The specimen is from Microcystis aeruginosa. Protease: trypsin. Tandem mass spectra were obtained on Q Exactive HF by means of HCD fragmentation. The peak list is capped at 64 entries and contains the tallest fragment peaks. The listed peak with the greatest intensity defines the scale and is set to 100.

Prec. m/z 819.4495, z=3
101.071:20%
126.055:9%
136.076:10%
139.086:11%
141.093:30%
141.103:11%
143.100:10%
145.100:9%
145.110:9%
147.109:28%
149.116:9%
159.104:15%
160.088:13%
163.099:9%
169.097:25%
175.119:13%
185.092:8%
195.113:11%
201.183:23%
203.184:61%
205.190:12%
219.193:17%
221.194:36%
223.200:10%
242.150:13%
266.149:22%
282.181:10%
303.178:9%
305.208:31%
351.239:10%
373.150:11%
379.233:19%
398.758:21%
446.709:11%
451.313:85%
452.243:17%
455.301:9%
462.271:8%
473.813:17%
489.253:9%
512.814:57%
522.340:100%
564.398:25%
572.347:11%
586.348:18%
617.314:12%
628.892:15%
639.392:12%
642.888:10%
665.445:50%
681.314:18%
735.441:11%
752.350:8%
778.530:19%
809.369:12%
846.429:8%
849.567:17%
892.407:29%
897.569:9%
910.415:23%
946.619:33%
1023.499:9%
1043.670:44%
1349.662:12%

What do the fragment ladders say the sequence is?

At charge 3+, a precursor m/z of 819.4495 gives a neutral mass of 2455.327 Da.

y ladder, starting at 19.018 for water plus a proton, read from the C-terminus:
y1 451.313: +432.295 = K(+304.21)
y2 564.398: +113.085 = L/I
y3 665.445: +101.047 = T
y4 778.530: +113.085 = L/I
y5 849.567: +71.037 = A
y6 946.619: +97.052 = P
y7 1043.670: +97.051 = P
Final y -> MH+: 1412.66 = a gap, not read here

b-ion ladder, read starting at the N-terminus, from a single proton (1.007):
b1 452.243: +451.236 = M(+15.99) with the terminal +304.21
b? 681.314: +229.071 = a gap that may be D + N (this step gives no order)
b? 752.350: +71.036 = A
b? 809.369: +57.019 = G
b? 910.415: +101.046 = T
b? 1023.499: +113.084 = L/I

b 1023.499 plus y 1043.670 differs from the neutral mass plus two protons by 390.17 = a gap, not read here

What the steps support is [iTRAQ8plex]-M[Oxidation][gap 229.071]AGTL[gap 390.17]PPALTLK[iTRAQ8plex]; they leave the rest open. L stands for leucine or isoleucine, which have the same mass.

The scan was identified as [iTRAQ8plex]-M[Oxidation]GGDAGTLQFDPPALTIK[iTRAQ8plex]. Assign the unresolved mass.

- GGD: calculated 229.070, observed 229.071
- QFD: calculated 390.154, observed 390.17
Its calculated mass is 2455.324 Da, and the precursor gives 2455.327.

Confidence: near certain, 99%
Labelled peaks:
Q immonium: 101.071
internal PPA: 266.149
internal PAL: 282.181
whole tag: 305.208
internal PPAL: 379.233
y1: 451.313
b1: 452.243
y6++: 473.813
y7++: 522.340
y2: 564.398
b4-CH4SO: 617.314
y3: 665.445
b4: 681.314
b5: 752.350
y4: 778.530
b6: 809.369
y5: 849.567
b7-H2O: 892.407
b7: 910.415
y6: 946.619
b8: 1023.499
y7: 1043.670
b11-CH4SO: 1349.662